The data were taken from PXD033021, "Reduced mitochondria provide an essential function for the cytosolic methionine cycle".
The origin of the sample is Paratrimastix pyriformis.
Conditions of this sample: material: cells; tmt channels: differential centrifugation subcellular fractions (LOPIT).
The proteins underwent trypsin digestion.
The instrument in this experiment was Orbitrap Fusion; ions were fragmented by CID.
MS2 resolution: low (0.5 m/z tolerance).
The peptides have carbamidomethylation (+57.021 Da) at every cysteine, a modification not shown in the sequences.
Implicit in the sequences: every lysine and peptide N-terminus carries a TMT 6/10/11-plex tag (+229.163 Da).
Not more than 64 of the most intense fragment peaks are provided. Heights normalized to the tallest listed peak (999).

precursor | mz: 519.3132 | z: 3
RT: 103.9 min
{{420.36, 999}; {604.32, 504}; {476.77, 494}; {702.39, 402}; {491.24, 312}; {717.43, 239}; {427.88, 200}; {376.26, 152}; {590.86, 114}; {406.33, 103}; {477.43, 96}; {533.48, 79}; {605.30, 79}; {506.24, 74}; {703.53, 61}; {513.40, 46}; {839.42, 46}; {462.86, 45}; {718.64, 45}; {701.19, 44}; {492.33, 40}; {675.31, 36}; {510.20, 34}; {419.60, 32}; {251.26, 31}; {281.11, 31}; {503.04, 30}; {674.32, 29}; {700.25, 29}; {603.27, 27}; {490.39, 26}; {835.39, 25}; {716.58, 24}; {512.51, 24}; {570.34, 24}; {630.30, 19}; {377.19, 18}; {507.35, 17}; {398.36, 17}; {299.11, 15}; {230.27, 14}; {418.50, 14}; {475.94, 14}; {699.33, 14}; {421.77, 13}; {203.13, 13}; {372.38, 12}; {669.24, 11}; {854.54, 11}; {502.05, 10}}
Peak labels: y_1 +K at 376.26 | y_2 +D at 491.24 | y_3 +L at 604.32 | y_4 +L at 717.43 | y_5 +H at 854.54 | y_5++ at 427.88 | y_6++ +V at 477.43 | b_2 +FE at 506.24 | b_3 +P at 603.27 | b_4 +V at 702.39 | b_5 +H at 839.42 | b_5++ at 420.36 | b_6++ +L at 476.77 | b_7++ +L at 533.48 | y_2 iso1 at 492.33 | b_2 iso1 at 507.35 | y_3 iso1 at 605.30 | b_4 iso1 at 703.53
Potential peptides:
1. FEPVHLLDK, probability 0.99
Molecular formula: C68[13C]8H120N14[15N]2O18
Bond coverage: 7 of 8
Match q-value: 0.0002
Source protein: RNA ligase, T4 RnlA family (PAPYR_1243, A0ABQ8USG6)
Residues: 459-467
Taxon: Paratrimastix pyriformis